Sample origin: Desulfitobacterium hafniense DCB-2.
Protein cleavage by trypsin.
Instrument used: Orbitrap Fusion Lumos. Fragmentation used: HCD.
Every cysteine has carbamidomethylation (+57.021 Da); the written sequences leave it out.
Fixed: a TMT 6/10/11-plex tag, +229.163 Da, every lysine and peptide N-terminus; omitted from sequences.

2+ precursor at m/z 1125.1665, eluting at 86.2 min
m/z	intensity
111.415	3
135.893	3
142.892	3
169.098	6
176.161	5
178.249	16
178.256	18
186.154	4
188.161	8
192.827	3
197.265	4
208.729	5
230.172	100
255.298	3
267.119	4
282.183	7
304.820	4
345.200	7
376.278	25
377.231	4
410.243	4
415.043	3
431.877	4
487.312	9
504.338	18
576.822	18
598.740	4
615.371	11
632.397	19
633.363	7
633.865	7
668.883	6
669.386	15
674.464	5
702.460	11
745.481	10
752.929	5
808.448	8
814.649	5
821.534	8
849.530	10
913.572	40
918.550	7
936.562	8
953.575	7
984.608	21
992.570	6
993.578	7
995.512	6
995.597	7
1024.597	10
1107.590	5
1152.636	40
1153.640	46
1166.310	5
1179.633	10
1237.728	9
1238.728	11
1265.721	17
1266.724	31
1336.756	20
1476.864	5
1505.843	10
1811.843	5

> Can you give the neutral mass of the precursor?
2248.318 Da, which is the difference m/z − 1.00728 multiplied by 2.

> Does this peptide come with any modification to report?
Nope.

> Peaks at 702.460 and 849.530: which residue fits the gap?
Observed 147.070, residue mass 147.068, matched to phenylalanine (F).

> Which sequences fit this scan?
DKFSSEIAPALQQK
Probability: 0.99

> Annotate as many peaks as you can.
169.098 is int AP | 230.172 is intact tag | 282.183 is int IAP | 345.200 is b1 | 376.278 is y1 | 410.243 is int PALQ | 487.312 is y2-NH3 | 504.338 is y2 | 615.371 is y3-NH3 | 632.397 is y3 | 633.363 is b7++ | 633.865 is b7++ M+1 | 668.883 is b8++ | 674.464 is a2 | 702.460 is b2 | 745.481 is y4 | 752.929 is b10++ | 821.534 is a3 | 849.530 is b3 | 913.572 is y6 | 918.550 is b4-H2O | 936.562 is b4 | 984.608 is y7 | 1152.636 is b6 | 1153.640 is b6 M+1 | 1237.728 is a7 | 1238.728 is a7 M+1 | 1265.721 is b7 | 1336.756 is b8

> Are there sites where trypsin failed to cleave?
Yes; the enzyme missed 1, after K2.